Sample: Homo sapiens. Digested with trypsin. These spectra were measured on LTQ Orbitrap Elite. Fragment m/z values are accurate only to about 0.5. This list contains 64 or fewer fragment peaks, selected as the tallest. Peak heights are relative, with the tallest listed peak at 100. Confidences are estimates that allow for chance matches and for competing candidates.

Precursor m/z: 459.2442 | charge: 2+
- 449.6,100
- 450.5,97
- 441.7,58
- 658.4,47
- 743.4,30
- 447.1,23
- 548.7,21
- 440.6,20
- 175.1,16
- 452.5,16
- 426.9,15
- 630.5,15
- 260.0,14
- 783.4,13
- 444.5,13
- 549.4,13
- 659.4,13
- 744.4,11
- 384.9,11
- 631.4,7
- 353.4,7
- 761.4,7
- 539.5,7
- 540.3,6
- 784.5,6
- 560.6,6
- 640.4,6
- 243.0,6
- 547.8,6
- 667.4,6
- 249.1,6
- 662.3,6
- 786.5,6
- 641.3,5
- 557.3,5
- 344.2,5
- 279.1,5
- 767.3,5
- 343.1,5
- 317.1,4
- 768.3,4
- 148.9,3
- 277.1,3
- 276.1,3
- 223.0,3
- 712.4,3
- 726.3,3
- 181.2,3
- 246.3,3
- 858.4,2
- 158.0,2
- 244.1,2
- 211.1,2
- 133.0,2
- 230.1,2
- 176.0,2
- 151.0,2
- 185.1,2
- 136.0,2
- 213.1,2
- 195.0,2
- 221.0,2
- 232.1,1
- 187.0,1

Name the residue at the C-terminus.
Residue: lysine (K).

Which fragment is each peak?
y6 = 658.4, y7 = 786.5, b2 = 260.0, b3 = 317.1, b6 = 630.5, b7 = 767.3, y1-H2O = 133.0, y6-H2O = 640.4, b2-NH3 = 243.0, b6 M+1 = 631.4, y6 M+1 = 659.4

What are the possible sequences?
MQGLEAHK(+4), probability 98%

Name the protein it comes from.
Tricarboxylate transport protein, mitochondrial (SLC25A1, P53007), residues 248 to 255.

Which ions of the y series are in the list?
y6 and y7.